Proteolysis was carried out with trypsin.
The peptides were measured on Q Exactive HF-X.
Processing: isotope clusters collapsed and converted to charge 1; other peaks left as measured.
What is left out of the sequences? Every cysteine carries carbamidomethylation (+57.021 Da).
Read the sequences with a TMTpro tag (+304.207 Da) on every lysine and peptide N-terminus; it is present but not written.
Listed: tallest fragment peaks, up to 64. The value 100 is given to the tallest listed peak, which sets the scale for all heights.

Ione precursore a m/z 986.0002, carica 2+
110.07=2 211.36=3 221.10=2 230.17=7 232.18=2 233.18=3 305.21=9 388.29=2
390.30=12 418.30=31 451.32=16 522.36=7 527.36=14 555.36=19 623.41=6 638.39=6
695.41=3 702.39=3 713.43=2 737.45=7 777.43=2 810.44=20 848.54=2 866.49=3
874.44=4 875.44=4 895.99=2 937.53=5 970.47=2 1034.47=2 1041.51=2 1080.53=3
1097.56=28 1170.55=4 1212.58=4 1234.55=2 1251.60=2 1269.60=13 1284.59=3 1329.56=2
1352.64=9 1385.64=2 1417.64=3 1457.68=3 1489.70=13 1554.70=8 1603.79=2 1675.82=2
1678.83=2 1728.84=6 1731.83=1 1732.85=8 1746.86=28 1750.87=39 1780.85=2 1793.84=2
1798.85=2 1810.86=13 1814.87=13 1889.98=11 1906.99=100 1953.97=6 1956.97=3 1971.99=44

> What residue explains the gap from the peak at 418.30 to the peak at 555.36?
Gap of 137.06 observed, consistent with residue mass 137.06 for histidine (H).

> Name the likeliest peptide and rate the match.
IHM(ox)GN(deam)CAENTAK (secure, 99%)

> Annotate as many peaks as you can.
  110.07 imm. H
  305.21 intact tag
  390.30 a1
  418.30 b1
  451.32 y1
  522.36 y2
  527.36 a2
  555.36 b2
  623.41 y3
  638.39 b3-CH4SO
  695.41 b4-CH4SO
  702.39 b3
  737.45 y4
  810.44 b5-CH4SO
  866.49 y5
  874.44 b5
  875.44 b5 isotope
  937.53 y6
  970.47 b6-CH4SO
  1034.47 b6
  1041.51 b7-CH4SO
  1080.53 y7-NH3
  1097.56 y7
  1170.55 b8-CH4SO
  1212.58 y8
  1234.55 b8
  1251.60 y9-H2O
  1269.60 y9
  1284.59 b9-CH4SO
  1352.64 y10-CH4SO
  1385.64 b10-CH4SO
  1489.70 y11-CH4SO

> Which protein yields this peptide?
acetyl-CoA C-acetyltransferase (ACAT1, A0A9F2R6Q9), residues 179 to 190.

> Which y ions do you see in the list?
y1, y2, y3, y4, y5, y6, y7, y8 and y9.

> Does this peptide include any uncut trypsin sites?
No, none.

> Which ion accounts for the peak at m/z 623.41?
The peak at m/z 623.41 belongs to y3, i.e. the last 3 residues (TAK), charge 1+.